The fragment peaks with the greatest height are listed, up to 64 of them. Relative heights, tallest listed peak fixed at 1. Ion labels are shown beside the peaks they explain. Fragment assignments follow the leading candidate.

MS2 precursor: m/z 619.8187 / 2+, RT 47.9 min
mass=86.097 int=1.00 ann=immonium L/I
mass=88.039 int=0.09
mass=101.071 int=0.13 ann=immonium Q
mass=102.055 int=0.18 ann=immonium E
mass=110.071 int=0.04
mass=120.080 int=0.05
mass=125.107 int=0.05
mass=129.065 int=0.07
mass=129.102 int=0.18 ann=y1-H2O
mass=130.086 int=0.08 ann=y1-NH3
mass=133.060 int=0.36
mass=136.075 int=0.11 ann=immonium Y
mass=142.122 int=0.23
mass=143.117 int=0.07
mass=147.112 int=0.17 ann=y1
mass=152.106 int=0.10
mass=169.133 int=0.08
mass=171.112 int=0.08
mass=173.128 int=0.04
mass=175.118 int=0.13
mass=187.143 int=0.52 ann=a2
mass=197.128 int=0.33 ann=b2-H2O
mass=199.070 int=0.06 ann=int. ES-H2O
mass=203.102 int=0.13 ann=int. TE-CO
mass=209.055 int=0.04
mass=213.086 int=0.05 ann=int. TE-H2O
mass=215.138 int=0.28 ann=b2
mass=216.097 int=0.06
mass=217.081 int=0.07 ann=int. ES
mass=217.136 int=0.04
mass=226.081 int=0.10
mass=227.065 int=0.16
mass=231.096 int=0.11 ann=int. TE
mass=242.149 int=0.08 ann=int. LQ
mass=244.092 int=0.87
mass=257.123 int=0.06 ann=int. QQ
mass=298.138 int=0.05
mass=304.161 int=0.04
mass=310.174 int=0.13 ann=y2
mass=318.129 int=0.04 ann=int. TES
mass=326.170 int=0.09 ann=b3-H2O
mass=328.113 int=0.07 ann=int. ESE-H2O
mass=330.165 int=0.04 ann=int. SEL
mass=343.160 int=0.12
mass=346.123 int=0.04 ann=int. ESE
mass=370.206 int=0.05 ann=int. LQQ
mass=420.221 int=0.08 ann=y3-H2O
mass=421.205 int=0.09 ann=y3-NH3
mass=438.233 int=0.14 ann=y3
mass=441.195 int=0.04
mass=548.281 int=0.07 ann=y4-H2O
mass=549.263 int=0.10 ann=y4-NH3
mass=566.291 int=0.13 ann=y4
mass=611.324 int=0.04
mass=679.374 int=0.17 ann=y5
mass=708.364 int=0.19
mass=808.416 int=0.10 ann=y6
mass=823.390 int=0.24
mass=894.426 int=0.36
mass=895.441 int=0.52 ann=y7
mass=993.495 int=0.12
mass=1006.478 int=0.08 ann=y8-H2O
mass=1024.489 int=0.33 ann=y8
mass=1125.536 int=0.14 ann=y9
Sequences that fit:
1) LTESELQQYK - 0.99
Chemical formula: C54H87N13O20
Calculated mass: 1237.6190 Da
Mass error: +3.1 ppm
Matched intensity: 60%
Backbone bonds with an ion: 9 of 9
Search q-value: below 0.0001
Species: Sparus aurata
Residues whose order the peaks leave open: none

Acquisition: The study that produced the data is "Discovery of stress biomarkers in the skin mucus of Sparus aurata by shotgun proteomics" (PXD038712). Biological source: Sparus aurata. Experimental condition: material: skin mucus; treatment: hypoxia. The peptides come from proteins digested with trypsin. Instrument = Q Exactive.